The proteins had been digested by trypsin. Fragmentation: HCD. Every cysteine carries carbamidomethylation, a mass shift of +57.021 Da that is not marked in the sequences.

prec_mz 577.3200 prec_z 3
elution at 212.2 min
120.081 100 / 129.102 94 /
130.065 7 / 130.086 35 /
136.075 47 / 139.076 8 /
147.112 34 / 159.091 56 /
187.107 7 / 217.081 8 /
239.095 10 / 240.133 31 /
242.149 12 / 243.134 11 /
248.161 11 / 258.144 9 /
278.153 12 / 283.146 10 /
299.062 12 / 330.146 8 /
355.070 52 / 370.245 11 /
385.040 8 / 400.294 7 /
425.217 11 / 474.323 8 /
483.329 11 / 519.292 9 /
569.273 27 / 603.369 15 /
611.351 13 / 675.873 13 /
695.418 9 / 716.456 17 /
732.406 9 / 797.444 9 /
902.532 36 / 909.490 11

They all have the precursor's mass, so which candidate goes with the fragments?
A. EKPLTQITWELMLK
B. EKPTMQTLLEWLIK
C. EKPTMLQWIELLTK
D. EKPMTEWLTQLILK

C - EKPTMLQWIELLTK. Matched fragment ions of the b and y series: 2 for A, 2 for B, 7 for C and 2 for D.

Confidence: 0.99
Labelled peaks:
m/z 129.10: y(1)-H2O
m/z 159.09: Imm-W
m/z 902.53: y(7)
m/z 130.09: y(1)-NH3
m/z 147.11: y(1)
m/z 240.13: b(2)-H2O
m/z 569.27: b(5)-H2O
m/z 716.46: y(6)
m/z 603.37: y(5)
m/z 248.16: y(2)
m/z 258.14: b(2)
m/z 330.15: int(PTM)
m/z 474.32: y(4)